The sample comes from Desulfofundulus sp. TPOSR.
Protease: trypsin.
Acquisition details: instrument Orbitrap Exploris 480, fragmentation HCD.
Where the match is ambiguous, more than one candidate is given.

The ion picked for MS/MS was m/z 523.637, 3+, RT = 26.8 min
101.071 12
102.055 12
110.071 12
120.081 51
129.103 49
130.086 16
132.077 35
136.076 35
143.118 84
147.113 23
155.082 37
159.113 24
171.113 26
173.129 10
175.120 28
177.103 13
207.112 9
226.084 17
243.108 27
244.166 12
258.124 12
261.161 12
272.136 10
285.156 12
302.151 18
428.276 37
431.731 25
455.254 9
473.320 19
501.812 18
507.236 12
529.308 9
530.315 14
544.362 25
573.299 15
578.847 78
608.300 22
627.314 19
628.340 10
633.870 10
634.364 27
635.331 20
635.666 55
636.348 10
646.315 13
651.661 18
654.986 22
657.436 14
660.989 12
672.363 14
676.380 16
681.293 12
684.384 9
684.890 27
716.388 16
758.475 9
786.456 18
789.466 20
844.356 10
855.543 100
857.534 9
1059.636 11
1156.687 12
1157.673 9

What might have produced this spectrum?
GINQPGFPTLAGKLR
Match probability: 0.99

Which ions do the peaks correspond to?
m/z 101.071: imm. Q
m/z 120.081: imm. F
m/z 143.118: a2
m/z 155.082: int(PG)
m/z 171.113: b2
m/z 175.120: y1
m/z 243.108: int(NQ)
m/z 285.156: b3
m/z 302.151: int(PGF)
m/z 428.276: y8^2
m/z 473.320: y4
m/z 501.812: y9^2
m/z 530.315: y10^2
m/z 544.362: y5
m/z 578.847: y11^2
m/z 633.870: y12-H2O^2
m/z 634.364: y12-NH3^2
m/z 657.436: y6
m/z 855.543: y8
m/z 1059.636: y10
m/z 1156.687: y11

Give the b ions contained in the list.
b2 and b3.

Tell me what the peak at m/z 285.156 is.
m/z 285.156 represents b3, namely the first 3 residues (GIN), charge 1+.

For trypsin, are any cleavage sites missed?
The count is 1, after K13.

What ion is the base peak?
The annotation at m/z 855.543 is y8, which stands for the last 8 residues (PTLAGKLR), charge 1+.